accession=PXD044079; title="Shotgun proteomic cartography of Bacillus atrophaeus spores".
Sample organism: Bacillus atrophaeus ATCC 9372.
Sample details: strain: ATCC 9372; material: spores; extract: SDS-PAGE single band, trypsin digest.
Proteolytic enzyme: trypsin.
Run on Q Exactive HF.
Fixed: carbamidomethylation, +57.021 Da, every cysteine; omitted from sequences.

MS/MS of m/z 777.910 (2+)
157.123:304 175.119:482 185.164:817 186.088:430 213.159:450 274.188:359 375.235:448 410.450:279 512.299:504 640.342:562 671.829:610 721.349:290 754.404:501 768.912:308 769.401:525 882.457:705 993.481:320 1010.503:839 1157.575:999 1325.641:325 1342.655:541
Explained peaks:
y1: 175.119
y2: 274.188
y3: 375.235
y4: 512.299
y6: 640.342
y7: 754.404
y8: 882.457
y9: 1010.503
y10: 1157.575
y12: 1342.655
y12(2+): 671.829
b2: 213.159
y9-NH3: 993.481
y12-NH3: 1325.641
a2: 185.164
prec-H2O(2+): 768.912
prec-NH3(2+): 769.401
int(GQ): 186.088
Best match: LVGQFQQNGAHTVR
Confidence in the match: 99%
PTMs: none | Elemental formula: C67H107N23O20 | Bonds covered: 10 of 13 | Protein's organism: Bacillus atrophaeus